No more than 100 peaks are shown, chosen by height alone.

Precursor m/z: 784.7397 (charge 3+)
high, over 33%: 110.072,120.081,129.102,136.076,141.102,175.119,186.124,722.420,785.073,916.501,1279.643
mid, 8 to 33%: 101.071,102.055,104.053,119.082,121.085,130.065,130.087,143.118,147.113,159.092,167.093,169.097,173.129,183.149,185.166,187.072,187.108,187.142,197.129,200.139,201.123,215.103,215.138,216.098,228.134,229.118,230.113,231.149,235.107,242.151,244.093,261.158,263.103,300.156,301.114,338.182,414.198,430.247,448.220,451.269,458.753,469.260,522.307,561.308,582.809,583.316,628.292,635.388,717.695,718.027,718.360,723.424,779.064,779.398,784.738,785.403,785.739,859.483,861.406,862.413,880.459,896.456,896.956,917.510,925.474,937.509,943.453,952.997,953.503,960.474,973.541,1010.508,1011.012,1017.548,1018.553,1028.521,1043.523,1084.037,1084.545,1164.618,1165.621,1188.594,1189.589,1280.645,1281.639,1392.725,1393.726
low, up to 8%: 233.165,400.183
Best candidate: [Carbamidomethyl]-KFDLGQDVIDFTGHSLALYR (60%) or K[Carbamidomethyl]FDLGQDVIDFTGHSLALYR (30%)
Protein match: Rab GDP dissociation inhibitor beta (Gdi2, Q61598)
Protein positions: 174-193
Fragment matches, assuming the first: 101.071 = Imm-Q, 110.072 = Imm-H, 120.081 = Imm-F, 121.085 = Imm-F M+1, 136.076 = Imm-Y, 173.129 = SL-CO internal, 175.119 = y1, 186.124 = b1, 187.108 = DV-CO internal, 201.123 = SL internal, 215.103 = DV internal, 216.098 = b3-NH3²⁺, 229.118 = DL internal, 235.107 = FD-CO internal, 244.093 = QD internal, 263.103 = FD internal, 301.114 = GQD internal, 338.182 = y2, 400.183 = GQDV internal, 414.198 = DLGQ internal, 430.247 = y7²⁺, 448.220 = b3, 451.269 = y3, 458.753 = y8²⁺, 522.307 = y4, 561.308 = b4, 582.809 = y10²⁺, 583.316 = y10²⁺ M+1, 635.388 = y5, 722.420 = y6, 723.424 = y6 M+1, 779.064 = parent-NH3³⁺, 779.398 = parent-NH3³⁺ M+1, 784.738 = parent³⁺, 785.073 = parent³⁺ M+1, 785.403 = parent³⁺ M+2, 785.739 = parent³⁺ M+3, 859.483 = y7, 861.406 = b7, 862.413 = b7 M+1, 896.456 = y16²⁺, 896.956 = y16²⁺ M+1, 916.501 = y8, 917.510 = y8 M+1, 943.453 = b8-NH3, 952.997 = y17²⁺, 953.503 = y17²⁺ M+1, 960.474 = b8, 1010.508 = y18²⁺, 1011.012 = y18²⁺ M+1, 1017.548 = y9, 1018.553 = y9 M+1, 1084.037 = y19²⁺, 1084.545 = y19²⁺ M+1, 1164.618 = y10, 1165.621 = y10 M+1, 1188.594 = b10, 1189.589 = b10 M+1, 1279.643 = y11, 1280.645 = y11 M+1, 1281.639 = y11 M+2, 1392.725 = y12, 1393.726 = y12 M+1

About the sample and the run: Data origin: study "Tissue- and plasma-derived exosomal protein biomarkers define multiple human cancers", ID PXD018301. Organisms in this study: Homo sapiens and Mus musculus. Sample details: strain: 4T1 (breast cancer cell line); material: exosomes from cell culture supernatant; extract: sequential ultracentrifugation, tryptic digest. The peptides come from proteins digested with trypsin. Precursors were fragmented using HCD.